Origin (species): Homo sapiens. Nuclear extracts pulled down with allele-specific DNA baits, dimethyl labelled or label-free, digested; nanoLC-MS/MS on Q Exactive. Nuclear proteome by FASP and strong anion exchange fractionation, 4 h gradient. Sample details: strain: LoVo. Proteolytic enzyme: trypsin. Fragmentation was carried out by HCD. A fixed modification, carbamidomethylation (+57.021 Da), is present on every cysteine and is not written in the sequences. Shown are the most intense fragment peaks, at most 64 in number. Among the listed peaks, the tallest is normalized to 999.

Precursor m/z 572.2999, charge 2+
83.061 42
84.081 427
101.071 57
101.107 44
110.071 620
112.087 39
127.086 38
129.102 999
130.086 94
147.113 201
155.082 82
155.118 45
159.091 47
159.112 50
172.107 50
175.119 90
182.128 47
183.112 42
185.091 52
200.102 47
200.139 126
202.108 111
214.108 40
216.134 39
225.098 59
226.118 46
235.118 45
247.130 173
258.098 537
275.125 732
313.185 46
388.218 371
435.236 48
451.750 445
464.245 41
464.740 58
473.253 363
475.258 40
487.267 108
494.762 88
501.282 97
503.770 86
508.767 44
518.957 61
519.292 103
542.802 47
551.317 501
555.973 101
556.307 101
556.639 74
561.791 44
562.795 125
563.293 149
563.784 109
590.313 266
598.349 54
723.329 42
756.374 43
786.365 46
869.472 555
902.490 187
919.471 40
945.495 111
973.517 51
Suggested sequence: HHPSSPLPGSK
Confidence: confident
Runners-up: none in contention
Formula: C50H78N16O15
Calculated mass: 1142.5833 Da
Share of listed intensity explained: 50%
Bond coverage: 5 of 10
Organism: Homo sapiens
Residues whose order the peaks leave open: P3-S5, P6-L7, P8-S10
Ions assigned: 84.081 is immonium K-NH3, 101.107 is immonium K, 110.071 is immonium H, 129.102 is y1-H2O, 130.086 is y1-NH3, 147.113 is y1, 216.134 is y2-H2O, 247.130 is a2, 275.125 is b2, 388.218 is y4, 435.236 is y9++, 494.762 is y10-H2O++, 503.770 is y10++, 563.293 is precursor-H2O++, 563.784 is precursor-NH3++, 598.349 is y6, 756.374 is b7, 869.472 is y9